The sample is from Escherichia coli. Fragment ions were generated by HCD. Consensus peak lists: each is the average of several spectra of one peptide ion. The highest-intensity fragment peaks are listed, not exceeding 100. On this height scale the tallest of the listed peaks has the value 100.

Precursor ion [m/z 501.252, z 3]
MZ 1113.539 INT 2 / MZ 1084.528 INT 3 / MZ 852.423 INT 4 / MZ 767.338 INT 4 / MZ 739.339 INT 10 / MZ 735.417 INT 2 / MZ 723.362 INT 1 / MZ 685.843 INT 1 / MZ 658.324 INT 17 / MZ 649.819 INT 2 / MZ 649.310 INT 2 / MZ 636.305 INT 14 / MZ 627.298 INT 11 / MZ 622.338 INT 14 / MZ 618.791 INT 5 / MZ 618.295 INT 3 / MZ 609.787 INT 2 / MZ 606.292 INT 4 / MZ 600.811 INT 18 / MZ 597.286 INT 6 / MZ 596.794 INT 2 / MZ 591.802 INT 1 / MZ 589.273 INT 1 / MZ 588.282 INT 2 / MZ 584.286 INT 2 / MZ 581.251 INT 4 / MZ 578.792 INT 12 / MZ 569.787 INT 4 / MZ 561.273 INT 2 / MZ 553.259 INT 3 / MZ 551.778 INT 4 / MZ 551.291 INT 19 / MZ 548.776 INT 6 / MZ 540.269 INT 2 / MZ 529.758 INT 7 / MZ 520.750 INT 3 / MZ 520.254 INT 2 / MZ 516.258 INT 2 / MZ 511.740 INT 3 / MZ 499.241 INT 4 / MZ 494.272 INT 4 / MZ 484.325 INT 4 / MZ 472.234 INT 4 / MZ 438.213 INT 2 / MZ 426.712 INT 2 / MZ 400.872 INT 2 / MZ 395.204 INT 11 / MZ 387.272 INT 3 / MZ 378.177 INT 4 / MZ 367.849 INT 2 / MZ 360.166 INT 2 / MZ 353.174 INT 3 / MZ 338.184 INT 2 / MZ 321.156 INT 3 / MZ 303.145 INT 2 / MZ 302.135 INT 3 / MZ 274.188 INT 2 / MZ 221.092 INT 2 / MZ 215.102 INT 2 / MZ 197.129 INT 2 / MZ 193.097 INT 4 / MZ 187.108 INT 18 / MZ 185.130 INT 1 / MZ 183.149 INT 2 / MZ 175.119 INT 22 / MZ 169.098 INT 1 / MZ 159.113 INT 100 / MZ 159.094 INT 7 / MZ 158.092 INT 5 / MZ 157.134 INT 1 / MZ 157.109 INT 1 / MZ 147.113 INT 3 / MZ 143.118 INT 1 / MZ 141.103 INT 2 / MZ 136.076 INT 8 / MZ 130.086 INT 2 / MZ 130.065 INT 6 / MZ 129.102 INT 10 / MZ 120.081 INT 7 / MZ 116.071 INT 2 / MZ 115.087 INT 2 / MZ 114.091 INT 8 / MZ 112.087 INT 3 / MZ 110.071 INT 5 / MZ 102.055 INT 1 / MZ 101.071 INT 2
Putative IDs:
1. SVDVGTWIAGVGYR plus a sodium ion in place of a proton (+21.982 Da), site not determined 99%
Organism: Escherichia coli
Fragment annotation: 112.087: imm R-17, 136.076: imm Y, 157.109: y1-18, 157.134: internal IA-28, 158.092: y1-17, 159.094: imm W, 159.113: a2, 169.098: b2-18, 175.119: y1, 185.130: internal IA, 187.108: b2, 193.097: internal GY-28, 221.092: internal GY, 321.156: y2-17, 338.184: y2, 378.177: y3-17, 395.204: y3, 472.234: y13^3+, 494.272: y4, 551.291: y5, 553.259: a6, 581.251: b6, 622.338: y6, 649.310: y12-18^2+, 649.819: y12-17^2+, 658.324: y12^2+, 735.417: y7, 739.339: a7, 767.338: b7